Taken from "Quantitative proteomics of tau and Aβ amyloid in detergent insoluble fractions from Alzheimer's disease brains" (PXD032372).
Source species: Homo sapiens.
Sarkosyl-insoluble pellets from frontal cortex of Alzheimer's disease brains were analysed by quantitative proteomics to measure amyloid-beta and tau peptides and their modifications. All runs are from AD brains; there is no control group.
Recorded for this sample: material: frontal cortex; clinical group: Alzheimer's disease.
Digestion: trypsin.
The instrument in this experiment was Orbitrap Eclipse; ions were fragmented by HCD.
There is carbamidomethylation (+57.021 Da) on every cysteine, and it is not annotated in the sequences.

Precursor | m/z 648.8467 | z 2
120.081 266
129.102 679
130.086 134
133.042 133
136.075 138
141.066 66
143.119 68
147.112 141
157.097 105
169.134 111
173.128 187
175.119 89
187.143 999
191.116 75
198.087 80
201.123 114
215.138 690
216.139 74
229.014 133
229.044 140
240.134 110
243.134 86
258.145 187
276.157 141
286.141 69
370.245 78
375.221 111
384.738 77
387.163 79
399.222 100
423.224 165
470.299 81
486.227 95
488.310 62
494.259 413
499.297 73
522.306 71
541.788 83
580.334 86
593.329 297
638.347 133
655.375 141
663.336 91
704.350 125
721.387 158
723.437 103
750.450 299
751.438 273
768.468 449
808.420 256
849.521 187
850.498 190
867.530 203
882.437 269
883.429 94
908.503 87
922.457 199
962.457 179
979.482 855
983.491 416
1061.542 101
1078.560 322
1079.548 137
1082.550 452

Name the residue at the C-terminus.
Lysine, written K.

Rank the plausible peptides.
* TLVTSCFLVEK [0.99]

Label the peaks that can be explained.
| m/z | ion |
|---|---|
| 147.11 | y1 |
| 276.16 | y2 |
| 375.22 | y3 |
| 488.31 | y4 |
| 882.44 | y7 |
| 983.49 | y8 |
| 1082.55 | y9 |
| 541.79 | y9 2+ |
| 215.14 | b2 |
| 922.46 | b8 |
| 129.10 | y1-H2O |
| 130.09 | y1-NH3 |
| 258.15 | y2-H2O |
| 470.30 | y4-H2O |
| 187.14 | a2 |
| 120.08 | imm. F |
| 133.04 | imm. C(cam) |

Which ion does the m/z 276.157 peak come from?
m/z 276.157 is y2: the last 2 residues (EK), charge 1+.

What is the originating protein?
Signal transducer and activator of transcription 6 (STAT6, P42226), residues 267 to 277.

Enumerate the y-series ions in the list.
y1, y2, y3, y4, y7, y8 and y9.

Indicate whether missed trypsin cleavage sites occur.
None present.